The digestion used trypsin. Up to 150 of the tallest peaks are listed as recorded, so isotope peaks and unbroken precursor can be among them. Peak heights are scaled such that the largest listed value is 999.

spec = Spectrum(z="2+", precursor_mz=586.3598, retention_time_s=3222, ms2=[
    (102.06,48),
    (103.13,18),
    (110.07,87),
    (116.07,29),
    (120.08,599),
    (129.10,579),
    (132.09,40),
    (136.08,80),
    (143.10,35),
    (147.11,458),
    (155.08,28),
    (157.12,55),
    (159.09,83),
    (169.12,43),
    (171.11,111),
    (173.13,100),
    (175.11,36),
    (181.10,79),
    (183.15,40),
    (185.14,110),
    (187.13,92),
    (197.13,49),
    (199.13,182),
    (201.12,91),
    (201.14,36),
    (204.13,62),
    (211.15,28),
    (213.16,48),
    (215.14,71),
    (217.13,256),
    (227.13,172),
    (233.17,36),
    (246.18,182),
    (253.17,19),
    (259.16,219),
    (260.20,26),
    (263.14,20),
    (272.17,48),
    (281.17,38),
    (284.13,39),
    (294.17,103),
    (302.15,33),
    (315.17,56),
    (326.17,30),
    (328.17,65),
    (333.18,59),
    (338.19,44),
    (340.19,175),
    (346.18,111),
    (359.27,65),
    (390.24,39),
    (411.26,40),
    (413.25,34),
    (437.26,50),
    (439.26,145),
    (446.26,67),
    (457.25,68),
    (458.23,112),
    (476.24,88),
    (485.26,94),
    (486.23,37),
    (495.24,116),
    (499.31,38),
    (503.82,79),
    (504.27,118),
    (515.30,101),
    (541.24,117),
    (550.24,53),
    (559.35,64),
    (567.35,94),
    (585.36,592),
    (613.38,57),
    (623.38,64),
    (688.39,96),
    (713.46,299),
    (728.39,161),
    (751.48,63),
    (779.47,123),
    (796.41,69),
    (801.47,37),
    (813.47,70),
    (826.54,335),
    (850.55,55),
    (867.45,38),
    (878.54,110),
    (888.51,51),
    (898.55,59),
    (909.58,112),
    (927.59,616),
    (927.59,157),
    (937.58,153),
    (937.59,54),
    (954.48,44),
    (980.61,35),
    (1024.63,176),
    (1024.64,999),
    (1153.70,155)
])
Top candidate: FPTLKPEIVK - 99%
Modifications: none
Calculated monoisotopic mass: 1170.7012 Da
Precursor error: +3.2 ppm
Share of listed intensity explained: 33%
Backbone bonds with an ion: 6 of 9
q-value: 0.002
Termini: one end was not made by the enzyme
Stretches of unproven order: K5-E7, I8-V9
Assignments:
147.11: y1
359.27: y3
713.46: y6
826.54: y7
927.59: y8
1024.64: y9
346.18: b3
567.35: y5-H2O
909.58: y8-H2O
503.82: y9-H2O 2+
328.17: b3-H2O
217.13: a2
340.19: PEI internal
120.08: imm F